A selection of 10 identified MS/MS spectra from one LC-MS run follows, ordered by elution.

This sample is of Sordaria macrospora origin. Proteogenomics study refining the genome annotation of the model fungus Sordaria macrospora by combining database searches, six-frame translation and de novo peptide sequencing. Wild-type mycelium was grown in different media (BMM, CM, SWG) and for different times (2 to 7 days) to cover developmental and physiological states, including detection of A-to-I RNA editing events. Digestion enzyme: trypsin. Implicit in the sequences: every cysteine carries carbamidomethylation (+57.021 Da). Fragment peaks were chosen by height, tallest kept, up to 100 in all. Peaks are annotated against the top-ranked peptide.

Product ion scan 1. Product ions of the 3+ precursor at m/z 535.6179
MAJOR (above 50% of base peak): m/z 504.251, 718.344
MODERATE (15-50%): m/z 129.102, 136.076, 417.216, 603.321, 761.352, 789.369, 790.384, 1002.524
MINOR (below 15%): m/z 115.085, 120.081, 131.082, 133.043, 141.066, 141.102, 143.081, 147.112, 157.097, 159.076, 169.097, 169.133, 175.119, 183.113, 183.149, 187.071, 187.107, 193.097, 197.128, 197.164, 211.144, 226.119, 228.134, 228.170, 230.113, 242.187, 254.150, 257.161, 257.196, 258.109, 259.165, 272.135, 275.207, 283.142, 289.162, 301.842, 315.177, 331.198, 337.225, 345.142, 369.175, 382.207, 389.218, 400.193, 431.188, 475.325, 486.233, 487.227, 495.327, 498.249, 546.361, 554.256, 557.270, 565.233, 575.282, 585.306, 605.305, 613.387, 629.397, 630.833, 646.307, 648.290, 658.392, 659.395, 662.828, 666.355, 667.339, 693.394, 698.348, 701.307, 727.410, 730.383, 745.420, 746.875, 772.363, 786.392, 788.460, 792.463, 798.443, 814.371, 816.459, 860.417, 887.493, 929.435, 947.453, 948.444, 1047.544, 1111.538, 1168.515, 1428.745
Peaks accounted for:
m/z 504.251: y4
m/z 718.344: y6
m/z 129.102: int. VG-CO
m/z 603.321: y5
m/z 417.216: y3
m/z 136.076: imm(Y)
m/z 1002.524: b10
m/z 727.410: b7-H2O
m/z 816.459: b8
m/z 169.133: int. PV-CO
m/z 175.119: y1
m/z 860.417: y8
m/z 487.227: y4-NH3
m/z 187.107: int. VS
m/z 745.420: b7
m/z 289.162: y2
m/z 242.187: b2
m/z 254.150: int. PVG
m/z 211.144: b4-NH3^2
m/z 495.327: b5
m/z 197.128: int. PV
m/z 575.282: int. PVGYSA
m/z 169.097: int. VS-H2O
m/z 159.076: int. SA
m/z 272.135: y2-NH3
m/z 187.071: int. AD
m/z 131.082: int. SA-CO
m/z 947.453: y9
m/z 772.363: y7-NH3
m/z 258.109: int. AAD
m/z 400.193: y3-NH3
m/z 115.085: int. AA-CO
m/z 658.392: b6
m/z 788.460: a8
m/z 486.233: y4-H2O
m/z 929.435: y9-H2O
m/z 141.066: int. SA-H2O
m/z 157.097: int. VG
m/z 585.306: y5-H2O
m/z 230.113: int. SAA
m/z 798.443: b8-H2O
m/z 143.081: int. AA
m/z 345.142: int. SAAD
m/z 887.493: b9
What it could be: {"KIPVGYSAADVSQNR": "confident"}
Protein: 1,3-beta-glucanosyltransferase (SMACR_03229, A0A8S8ZY83) | Location: 199-213 | Species: Sordaria macrospora

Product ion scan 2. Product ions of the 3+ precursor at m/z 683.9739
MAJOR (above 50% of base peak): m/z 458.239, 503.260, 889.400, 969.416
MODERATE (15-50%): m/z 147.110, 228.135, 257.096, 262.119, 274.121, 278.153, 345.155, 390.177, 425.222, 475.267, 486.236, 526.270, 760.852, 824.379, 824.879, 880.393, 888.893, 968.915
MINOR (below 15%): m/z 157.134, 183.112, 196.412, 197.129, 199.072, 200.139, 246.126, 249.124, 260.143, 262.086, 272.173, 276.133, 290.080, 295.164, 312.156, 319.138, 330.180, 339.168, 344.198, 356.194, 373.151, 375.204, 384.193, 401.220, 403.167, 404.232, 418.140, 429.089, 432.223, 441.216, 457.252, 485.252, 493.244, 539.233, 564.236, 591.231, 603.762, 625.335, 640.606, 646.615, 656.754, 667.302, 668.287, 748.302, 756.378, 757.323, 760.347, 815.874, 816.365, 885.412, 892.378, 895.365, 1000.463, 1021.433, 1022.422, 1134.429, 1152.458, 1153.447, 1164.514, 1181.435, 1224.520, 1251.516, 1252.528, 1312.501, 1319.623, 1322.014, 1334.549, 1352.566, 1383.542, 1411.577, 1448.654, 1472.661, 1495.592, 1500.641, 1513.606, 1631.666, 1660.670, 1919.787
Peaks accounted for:
m/z 278.153: y2
m/z 274.121: b2
m/z 526.270: y4
m/z 888.893: y14^2
m/z 425.222: y3
m/z 968.915: y15^2
m/z 880.393: y14-NH3^2
m/z 824.379: y13^2
m/z 246.126: a2
m/z 815.874: y13-NH3^2
m/z 1919.787: y15-NH3
m/z 1448.654: y11
m/z 418.140: int. CEQ
m/z 760.347: y12^2
m/z 625.335: y5
m/z 1319.623: y10
m/z 885.412: y7
m/z 756.378: y6
m/z 260.143: y2-H2O
m/z 403.167: b3
What it could be: {"LCEQAERYDEMVTFMK": "confident"}
Protein: 14-3-3 domain-containing protein (SMACR_04577, A0A8S9A2I6) | Location: 14-29 | Species: Sordaria macrospora

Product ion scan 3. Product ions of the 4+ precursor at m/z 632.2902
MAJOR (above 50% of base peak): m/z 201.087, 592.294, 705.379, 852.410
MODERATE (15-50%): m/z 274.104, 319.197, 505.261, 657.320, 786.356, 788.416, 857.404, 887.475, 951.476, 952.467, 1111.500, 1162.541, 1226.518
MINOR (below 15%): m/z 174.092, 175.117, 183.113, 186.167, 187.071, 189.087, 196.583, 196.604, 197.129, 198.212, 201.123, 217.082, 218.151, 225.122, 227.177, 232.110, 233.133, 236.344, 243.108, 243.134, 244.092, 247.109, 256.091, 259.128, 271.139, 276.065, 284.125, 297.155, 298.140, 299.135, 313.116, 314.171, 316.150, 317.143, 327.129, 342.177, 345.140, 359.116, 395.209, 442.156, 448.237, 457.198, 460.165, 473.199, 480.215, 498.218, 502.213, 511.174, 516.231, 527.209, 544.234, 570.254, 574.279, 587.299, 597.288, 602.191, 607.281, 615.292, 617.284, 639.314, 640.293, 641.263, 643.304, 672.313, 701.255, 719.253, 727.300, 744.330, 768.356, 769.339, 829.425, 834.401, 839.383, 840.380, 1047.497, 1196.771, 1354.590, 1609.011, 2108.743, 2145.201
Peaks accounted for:
m/z 852.410: y8
m/z 592.294: y6
m/z 705.379: y7
m/z 201.087: b2
m/z 857.404: b9
m/z 505.261: y5
m/z 1226.518: y11
m/z 788.416: y8-CH4SO
m/z 786.356: b8
m/z 1111.500: y10
m/z 951.476: y9
m/z 274.104: int. TDG
m/z 319.197: y3
m/z 1162.541: y11-CH4SO
m/z 887.475: y9-CH4SO
m/z 218.151: y2
m/z 314.171: b3
m/z 217.082: int. TD
m/z 615.292: b6
m/z 244.092: int. DGA
m/z 840.380: b9-NH3
m/z 201.123: y2-NH3
m/z 243.108: int. GNA
m/z 1354.590: y13
m/z 516.231: b5
m/z 769.339: b8-NH3
m/z 359.116: int. DGAD
m/z 276.065: int. DC
m/z 298.140: int. ISD-H2O
m/z 768.356: b8-H2O
m/z 342.177: int. VGNA
m/z 316.150: int. ISD
m/z 640.293: y12-H2O^2
m/z 839.383: b9-H2O
m/z 189.087: int. TD-CO
m/z 498.218: b5-H2O
m/z 574.279: y6-H2O
m/z 345.140: int. TDGA
m/z 597.288: b6-H2O
m/z 448.237: y4
m/z 256.091: int. TDG-H2O
m/z 587.299: a6
m/z 271.139: int. VGN
m/z 247.109: int. VM(+15.99)
m/z 834.401: y8-H2O
m/z 672.313: b7
m/z 243.134: int. EI
m/z 225.122: int. EI-H2O
m/z 187.071: int. AD
What it could be: {"AEISDVGNAVTDGADCVM(+15.99)LSGETAK": "confident"}
Protein: Pyruvate kinase (SMACR_04927, A0A8S8ZME6) | Location: 326-350 | Species: Sordaria macrospora

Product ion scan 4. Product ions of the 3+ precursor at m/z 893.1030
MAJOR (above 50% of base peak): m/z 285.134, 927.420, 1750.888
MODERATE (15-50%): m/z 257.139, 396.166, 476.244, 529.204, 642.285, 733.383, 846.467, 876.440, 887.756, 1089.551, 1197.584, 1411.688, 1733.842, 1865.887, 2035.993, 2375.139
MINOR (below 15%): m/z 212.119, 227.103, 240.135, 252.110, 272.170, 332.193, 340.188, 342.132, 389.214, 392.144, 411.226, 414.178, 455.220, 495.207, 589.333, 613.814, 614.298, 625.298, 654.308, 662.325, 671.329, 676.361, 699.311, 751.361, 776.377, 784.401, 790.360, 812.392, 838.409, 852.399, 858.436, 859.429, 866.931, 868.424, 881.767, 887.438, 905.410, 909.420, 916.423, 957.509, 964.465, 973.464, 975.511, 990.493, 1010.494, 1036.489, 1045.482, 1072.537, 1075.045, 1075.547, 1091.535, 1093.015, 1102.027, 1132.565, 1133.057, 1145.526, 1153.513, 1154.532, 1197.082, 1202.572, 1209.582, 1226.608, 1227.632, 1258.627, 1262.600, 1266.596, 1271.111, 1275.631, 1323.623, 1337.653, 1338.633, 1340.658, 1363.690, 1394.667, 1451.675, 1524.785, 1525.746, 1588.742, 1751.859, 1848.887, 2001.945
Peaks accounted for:
m/z 1750.888: y17
m/z 927.420: b8
m/z 285.134: b2
m/z 2035.993: y20
m/z 257.139: a2
m/z 733.383: y8
m/z 1733.842: y17-NH3
m/z 1089.551: y11
m/z 529.204: b4
m/z 1411.688: y14
m/z 476.244: y5
m/z 642.285: b5
m/z 396.166: b3-H2O
m/z 1865.887: y18
m/z 846.467: y9
m/z 2375.139: y23-H2O
m/z 1153.513: b10
m/z 812.392: b7
m/z 1524.785: y15
m/z 887.438: precursor-NH3^3
m/z 975.511: y10
m/z 389.214: y4
m/z 1226.608: y12
m/z 1451.675: b13
m/z 1340.658: y13
m/z 227.103: int. PE
m/z 699.311: b6
m/z 414.178: b3
m/z 332.193: y3
m/z 909.420: b8-H2O
m/z 392.144: int. FED
m/z 1266.596: b11
m/z 916.423: b16^2
m/z 589.333: y6
m/z 662.325: y13-NH3^2
m/z 676.361: y7
m/z 342.132: int. DPE
m/z 2001.945: b18
m/z 613.814: y12^2
m/z 252.110: int. NH
m/z 1588.742: b14
m/z 1337.653: b12
m/z 784.401: a7
m/z 340.188: int. PEI
m/z 1197.082: y23^2
m/z 1075.045: y21^2
m/z 1132.565: y22^2
m/z 866.931: y17-H2O^2
m/z 1394.667: y14-NH3
m/z 1072.537: y11-NH3
m/z 1323.623: y13-NH3
m/z 411.226: int. PEIA
m/z 1093.015: b20-NH3^2
m/z 1209.582: y12-NH3
m/z 957.509: y10-H2O
m/z 1848.887: y18-NH3
What it could be: {"HFEDLGLDPEIANHNEIGSLSGGQK": "confident"}
Protein: ABC transporter domain-containing protein (SMACR_09589, A0A8S8ZD37) | Location: 916-940 | Species: Sordaria macrospora

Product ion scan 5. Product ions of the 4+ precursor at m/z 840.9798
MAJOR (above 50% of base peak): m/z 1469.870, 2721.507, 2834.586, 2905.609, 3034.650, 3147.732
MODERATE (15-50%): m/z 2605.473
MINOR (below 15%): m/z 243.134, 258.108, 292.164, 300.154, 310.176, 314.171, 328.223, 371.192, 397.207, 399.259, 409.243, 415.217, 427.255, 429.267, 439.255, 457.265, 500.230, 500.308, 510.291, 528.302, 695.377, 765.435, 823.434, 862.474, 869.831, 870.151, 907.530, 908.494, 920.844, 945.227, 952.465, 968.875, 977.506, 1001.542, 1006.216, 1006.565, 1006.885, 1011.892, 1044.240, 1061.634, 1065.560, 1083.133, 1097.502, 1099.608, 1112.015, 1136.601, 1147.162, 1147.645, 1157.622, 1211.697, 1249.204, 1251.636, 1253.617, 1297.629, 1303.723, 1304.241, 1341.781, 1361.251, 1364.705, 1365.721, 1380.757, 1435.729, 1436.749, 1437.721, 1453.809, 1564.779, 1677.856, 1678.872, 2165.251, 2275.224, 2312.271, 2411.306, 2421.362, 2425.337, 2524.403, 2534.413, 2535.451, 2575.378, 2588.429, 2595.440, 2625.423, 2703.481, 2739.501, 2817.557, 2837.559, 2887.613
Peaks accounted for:
m/z 3034.650: b27-NH3
m/z 1469.870: y12
m/z 2605.473: y22
m/z 2421.362: y20
m/z 314.171: int. LEA
m/z 310.176: y2
m/z 2887.613: y25-NH3
m/z 328.223: b3
m/z 528.302: b5
m/z 2703.481: y23-NH3
m/z 510.291: b5-H2O
m/z 409.243: y3
m/z 457.265: b4
m/z 2534.413: y21
m/z 1341.781: y11
m/z 439.255: b4-H2O
m/z 500.308: a5
m/z 300.154: int. AID
m/z 2588.429: y22-NH3
m/z 968.875: y25^3
m/z 427.255: int. LLEA
m/z 1011.892: y26^3
m/z 695.377: int. PKRPTD
m/z 292.164: y2-H2O
m/z 429.267: a4
m/z 862.474: y7
m/z 371.192: int. IEQ
m/z 1001.542: b18-H2O^2
What it could be: {"TLLEAIDAIEQPKRPTDKPLRLPLQDVYK": "probable"}
Protein: Elongation factor 1-alpha (TEF, Q09069) | Location: 226-254 | Species: Sordaria macrospora

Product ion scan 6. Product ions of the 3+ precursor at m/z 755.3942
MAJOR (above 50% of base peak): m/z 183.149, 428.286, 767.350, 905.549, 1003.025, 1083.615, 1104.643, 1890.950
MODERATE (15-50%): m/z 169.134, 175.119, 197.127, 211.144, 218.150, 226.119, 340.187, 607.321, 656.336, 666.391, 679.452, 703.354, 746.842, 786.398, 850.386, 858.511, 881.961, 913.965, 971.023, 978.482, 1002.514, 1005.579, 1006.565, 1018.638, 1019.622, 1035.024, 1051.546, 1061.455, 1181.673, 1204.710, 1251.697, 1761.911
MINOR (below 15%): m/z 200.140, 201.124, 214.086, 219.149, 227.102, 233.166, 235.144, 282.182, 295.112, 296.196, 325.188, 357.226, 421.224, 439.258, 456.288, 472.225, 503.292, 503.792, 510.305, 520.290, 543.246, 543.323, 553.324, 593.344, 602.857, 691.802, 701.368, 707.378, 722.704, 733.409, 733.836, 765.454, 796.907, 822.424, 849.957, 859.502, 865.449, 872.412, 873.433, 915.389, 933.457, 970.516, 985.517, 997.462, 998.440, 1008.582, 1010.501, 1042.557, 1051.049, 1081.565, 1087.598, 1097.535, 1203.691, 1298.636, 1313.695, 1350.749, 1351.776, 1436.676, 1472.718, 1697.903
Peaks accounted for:
m/z 1890.950: y16-CH4SO
m/z 1104.643: b10
m/z 767.350: y6
m/z 703.354: y6-CH4SO
m/z 197.127: b2
m/z 850.386: y7-CH4SO
m/z 1761.911: y15-CH4SO
m/z 169.134: a2
m/z 340.187: int. PLE
m/z 607.321: y5
m/z 913.965: b16-NH3^2
m/z 1061.455: y8
m/z 175.119: y1
m/z 666.391: int. PLEGIR
m/z 1203.691: b11
m/z 543.323: y5-CH4SO
m/z 421.224: y3
m/z 997.462: y8-CH4SO
m/z 439.258: b4
m/z 520.290: y4
m/z 357.226: y3-CH4SO
m/z 593.344: b11-H2O^2
m/z 456.288: y4-CH4SO
m/z 1087.598: b10-NH3
m/z 765.454: b7
What it could be: {"VPLEGIRPIEVFM(+15.99)CSVVM(+15.99)R": "confident"}
Protein: Small COPII coat GTPase SAR1 (SMACR_06445, A0A8S8ZFW0) | Location: 157-175 | Species: Sordaria macrospora
Further peaks fit a co-eluting peptide: ALAKPVVPEIYPQVM(+15.99)AIPIAK/3 at m/z 755.44, with y2 218.150, y4 428.286, b7 679.452, y8 858.511, b9 905.549, y10 1083.615

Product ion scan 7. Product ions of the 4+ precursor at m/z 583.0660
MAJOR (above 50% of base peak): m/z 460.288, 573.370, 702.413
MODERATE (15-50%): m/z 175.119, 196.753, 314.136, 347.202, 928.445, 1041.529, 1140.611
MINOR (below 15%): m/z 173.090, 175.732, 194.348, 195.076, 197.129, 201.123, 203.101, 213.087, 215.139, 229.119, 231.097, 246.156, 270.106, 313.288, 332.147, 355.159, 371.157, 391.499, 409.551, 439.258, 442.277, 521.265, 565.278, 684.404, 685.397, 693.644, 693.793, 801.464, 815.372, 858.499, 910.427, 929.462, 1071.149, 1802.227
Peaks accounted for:
m/z 702.413: y6
m/z 460.288: y4
m/z 573.370: y5
m/z 1041.529: b9
m/z 347.202: y3
m/z 1140.611: b10
m/z 928.445: b8
m/z 175.119: y1
m/z 246.156: y2
m/z 173.090: b2
m/z 684.404: y6-H2O
m/z 231.097: int. TE
m/z 858.499: y8
m/z 521.265: b9^2
m/z 229.119: int. VE
m/z 213.087: int. TE-H2O
m/z 215.139: int. TL
m/z 815.372: b7
m/z 197.129: int. TL-H2O
m/z 910.427: b8-H2O
m/z 685.397: y6-NH3
m/z 203.101: int. TE-CO
m/z 442.277: y4-H2O
m/z 201.123: int. VT
What it could be: {"TAQFEHTLLVTETGVEILTAR": "confident"}
Protein: Methionine aminopeptidase (SMACR_05865, A0A8S8ZI59) | Location: 341-361 | Species: Sordaria macrospora

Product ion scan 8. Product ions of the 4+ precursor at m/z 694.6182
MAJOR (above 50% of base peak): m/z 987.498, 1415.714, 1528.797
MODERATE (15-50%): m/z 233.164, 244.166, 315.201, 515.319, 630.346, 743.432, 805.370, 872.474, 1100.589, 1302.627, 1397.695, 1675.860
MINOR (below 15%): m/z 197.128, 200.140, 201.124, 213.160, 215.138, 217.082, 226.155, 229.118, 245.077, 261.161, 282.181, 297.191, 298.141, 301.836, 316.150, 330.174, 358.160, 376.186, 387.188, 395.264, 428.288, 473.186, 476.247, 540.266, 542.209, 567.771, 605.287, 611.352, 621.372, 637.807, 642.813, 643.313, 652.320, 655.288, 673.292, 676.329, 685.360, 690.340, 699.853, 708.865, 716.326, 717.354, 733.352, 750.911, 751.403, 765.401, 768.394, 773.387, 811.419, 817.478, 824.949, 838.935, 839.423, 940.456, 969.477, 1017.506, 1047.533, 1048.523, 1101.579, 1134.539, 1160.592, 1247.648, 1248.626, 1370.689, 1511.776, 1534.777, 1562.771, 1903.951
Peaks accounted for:
m/z 987.498: y9
m/z 1415.714: b13
m/z 1528.797: b14
m/z 244.166: y2
m/z 630.346: y6
m/z 1302.627: b12
m/z 315.201: y3
m/z 743.432: y7
m/z 1675.860: b15
m/z 1100.589: y10
m/z 1397.695: b13-H2O
m/z 805.370: b7
m/z 515.319: y5
m/z 872.474: y8
m/z 233.164: int. IF-CO
m/z 1247.648: y11
m/z 1511.776: b14-NH3
m/z 643.313: b12-NH3^2
m/z 261.161: int. IF
m/z 245.077: int. DE
m/z 1903.951: b17
m/z 605.287: b5
m/z 226.155: y2-H2O
m/z 699.853: b13-NH3^2
m/z 358.160: int. IDE
m/z 282.181: int. PAI
m/z 1134.539: b10
m/z 376.186: int. FID
m/z 676.329: b6
m/z 642.813: b12-H2O^2
m/z 229.118: int. ID
m/z 476.247: b4
m/z 473.186: int. DEID
m/z 298.141: int. IDS-H2O
m/z 217.082: int. DE-CO
m/z 969.477: y9-H2O
m/z 316.150: int. IDS
m/z 200.140: b2
m/z 567.771: b10^2
m/z 395.264: int. PAII
m/z 201.124: int. SI
m/z 387.188: int. DSIA
m/z 428.288: y4
m/z 330.174: int. KNS
m/z 297.191: y3-H2O
What it could be: {"KAFEEAEKNSPAIIFIDEIDSIAPK": "confident"}
Protein: CDC48 protein (SMACR_00109, A0A8S8ZNS3) | Location: 308-332 | Species: Sordaria macrospora

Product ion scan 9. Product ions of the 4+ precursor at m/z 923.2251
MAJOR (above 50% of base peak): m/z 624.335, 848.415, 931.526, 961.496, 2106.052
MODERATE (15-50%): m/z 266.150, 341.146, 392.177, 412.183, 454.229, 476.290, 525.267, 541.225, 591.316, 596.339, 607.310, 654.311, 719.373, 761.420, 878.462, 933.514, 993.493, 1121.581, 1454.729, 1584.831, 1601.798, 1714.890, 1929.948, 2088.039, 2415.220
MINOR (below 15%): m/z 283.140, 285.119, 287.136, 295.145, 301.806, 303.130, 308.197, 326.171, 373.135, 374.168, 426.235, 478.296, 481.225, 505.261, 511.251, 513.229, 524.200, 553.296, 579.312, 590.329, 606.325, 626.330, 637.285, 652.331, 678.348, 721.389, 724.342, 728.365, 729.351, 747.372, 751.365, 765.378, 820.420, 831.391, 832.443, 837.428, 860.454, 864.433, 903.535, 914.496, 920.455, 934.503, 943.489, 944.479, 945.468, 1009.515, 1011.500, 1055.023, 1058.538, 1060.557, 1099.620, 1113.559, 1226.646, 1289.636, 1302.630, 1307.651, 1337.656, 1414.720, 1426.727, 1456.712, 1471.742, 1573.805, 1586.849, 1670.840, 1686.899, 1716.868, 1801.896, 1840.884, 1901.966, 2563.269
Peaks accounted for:
m/z 624.335: b6
m/z 2106.052: y20
m/z 931.526: b9
m/z 341.146: int. PDQ
m/z 541.225: int. PANEE
m/z 454.229: int. PDQL
m/z 1454.729: b14-NH3
m/z 654.311: int. PANEEL
m/z 591.316: int. PPAPID
m/z 2088.039: y20-H2O
m/z 607.310: b6-NH3
m/z 266.150: int. PPA
m/z 1584.831: b15
m/z 596.339: a6
m/z 412.183: int. APDQ
m/z 392.177: y5
m/z 721.389: b7
m/z 303.130: int. SGAS
m/z 1471.742: b14
m/z 374.168: y5-H2O
m/z 287.136: y4-H2O
m/z 283.140: int. PAN
m/z 308.197: int. LPP
m/z 590.329: int. PPLPAN
m/z 511.251: b5
m/z 505.261: y6
m/z 914.496: b9-NH3
m/z 652.331: y7
m/z 326.171: int. PID
m/z 606.325: b6-H2O
m/z 373.135: int. NEE
m/z 481.225: int. WFF
m/z 903.535: a9
m/z 1099.620: b11
What it could be: {"VAPDQLPPLPANEELPPAPIDSSIDKWFFISGASA": "probable"}
Protein: Inorganic pyrophosphatase (SMACR_00229, A0A8S9A903) | Location: 345-379 | Species: Sordaria macrospora

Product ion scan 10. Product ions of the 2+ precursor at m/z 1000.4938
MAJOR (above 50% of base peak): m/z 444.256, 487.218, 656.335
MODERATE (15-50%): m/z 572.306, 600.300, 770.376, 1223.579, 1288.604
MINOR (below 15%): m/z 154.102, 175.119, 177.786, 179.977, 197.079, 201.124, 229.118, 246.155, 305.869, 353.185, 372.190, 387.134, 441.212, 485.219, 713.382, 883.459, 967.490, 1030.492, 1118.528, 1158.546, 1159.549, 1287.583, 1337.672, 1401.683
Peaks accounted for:
m/z 444.256: y4
m/z 487.218: b4
m/z 656.335: y6
m/z 600.300: b5
m/z 770.376: y7
m/z 572.306: a5
m/z 372.190: b3
m/z 1159.549: y10 13C
m/z 1158.546: y10
m/z 1030.492: y9
m/z 713.382: b6
m/z 1287.583: y11
m/z 229.118: int. LD
m/z 883.459: y8
m/z 175.119: y1
m/z 246.155: y2
m/z 201.124: int. LD-CO
What it could be: {"(-17.03)-QFLDIIEQM(+15.99)LNPDPTAR": "confident"}
Protein: Protein kinase domain-containing protein (SMACR_04121, A0A8S8ZJT8) | Location: 567-583 | Species: Sordaria macrospora